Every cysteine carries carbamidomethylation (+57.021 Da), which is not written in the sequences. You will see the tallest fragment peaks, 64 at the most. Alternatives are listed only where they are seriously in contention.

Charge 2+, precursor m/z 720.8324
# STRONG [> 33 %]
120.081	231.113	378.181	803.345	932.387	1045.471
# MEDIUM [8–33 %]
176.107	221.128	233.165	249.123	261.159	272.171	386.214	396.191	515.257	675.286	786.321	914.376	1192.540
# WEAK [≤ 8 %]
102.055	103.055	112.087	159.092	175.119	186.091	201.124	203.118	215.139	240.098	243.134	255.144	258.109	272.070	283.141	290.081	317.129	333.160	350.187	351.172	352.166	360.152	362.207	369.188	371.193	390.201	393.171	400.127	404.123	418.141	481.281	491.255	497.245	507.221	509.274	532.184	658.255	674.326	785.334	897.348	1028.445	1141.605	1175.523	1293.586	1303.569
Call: FTFIEQCENPR (very high, 99%)
Chemical formula: C63H93N17O20S
Calculated monoisotopic mass: 1439.6503 Da
Mass error: -0.1 ppm
Share of listed intensity explained: 92%
Backbone bonds with an ion: 10 of 10
Observed mass: 1439.650 Da
Explained peaks: 932.387 -> y7 | 120.081 -> imm(F) | 1045.471 -> y8 | 378.181 -> b3-18 | 803.345 -> y6 | 231.113 -> b2-18 | 1192.540 -> y9 | 221.128 -> a2 | 233.165 -> internal FI-28 | 675.286 -> y5 | 249.123 -> b2 | 272.171 -> y2 | 386.214 -> y3 | 914.376 -> y7-18 | 786.321 -> y6-17 | 515.257 -> y4 | 261.159 -> internal FI | 396.191 -> b3 | 785.334 -> y6-18 | 175.119 -> y1 | 255.144 -> y2-17 | 481.281 -> a4 | 369.188 -> y3-17 | 243.134 -> internal IE | 1293.586 -> y10 | 390.201 -> internal FIE | 362.207 -> internal TFI | 400.127 -> internal EQC-18 | 215.139 -> internal IE-28 | 240.098 -> internal EQ-18 | 509.274 -> b4 | 393.171 -> y6-18^2 | 1028.445 -> y8-17 | 404.123 -> internal CEN | 497.245 -> y4-18 | 1175.523 -> y9-17 | 658.255 -> y5-17 | 371.193 -> internal IEQ | 258.109 -> internal EQ | 272.070 -> internal CE-18 | 290.081 -> internal CE | 491.255 -> internal TFIE | 418.141 -> internal EQC | 112.087 -> imm(R-17) | 532.184 -> internal QCEN | 102.055 -> imm(E)

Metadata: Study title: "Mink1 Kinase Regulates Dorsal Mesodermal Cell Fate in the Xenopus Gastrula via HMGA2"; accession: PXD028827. Source species: Xenopus tropicalis. The sample: material: whole embryo lysate, soluble fraction; genotype: wild type; treatment: uninjected control; time: stage 12. Data were collected on LTQ Orbitrap Elite.